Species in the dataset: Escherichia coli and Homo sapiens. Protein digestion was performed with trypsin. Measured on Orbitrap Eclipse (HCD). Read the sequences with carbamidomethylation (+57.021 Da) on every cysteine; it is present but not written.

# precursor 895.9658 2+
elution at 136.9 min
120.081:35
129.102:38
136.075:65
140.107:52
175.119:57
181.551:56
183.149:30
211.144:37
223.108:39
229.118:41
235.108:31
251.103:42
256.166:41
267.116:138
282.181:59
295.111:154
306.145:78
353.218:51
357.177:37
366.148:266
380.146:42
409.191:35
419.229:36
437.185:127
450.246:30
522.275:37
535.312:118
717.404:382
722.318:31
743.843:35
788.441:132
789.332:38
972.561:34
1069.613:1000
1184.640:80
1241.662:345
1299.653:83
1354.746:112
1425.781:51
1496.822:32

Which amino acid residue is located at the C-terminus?
Arginine, i.e. R.

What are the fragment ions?
175.119 -> y1 +R, 450.246 -> y4 +GAF, 717.404 -> y7 +PGL, 788.441 -> y8 +A, 972.561 -> y9 +K[Propionyl], 1069.613 -> y10 +P, 535.312 -> y10^2, 1184.640 -> y11 +D, 1241.662 -> y12 +G, 1354.746 -> y13 +L, 1425.781 -> y14 +A, 1496.822 -> y15 +A, 295.111 -> b2 +MY, 366.148 -> b3 +A, 437.185 -> b4 +A, 722.318 -> b7 +LGD, 267.116 -> a2, 409.191 -> a4, 235.108 -> YA internal, 256.166 -> K[Propionyl]A internal, 282.181 -> PK[Propionyl] internal, 306.145 -> YAA internal, 353.218 -> PK[Propionyl]A internal, 357.177 -> ALGD internal, 419.229 -> YAAL internal, 120.081 -> immonium F, 136.075 -> immonium Y

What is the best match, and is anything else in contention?
  MYAALGDPK[Propionyl]APGLGAFR - 90%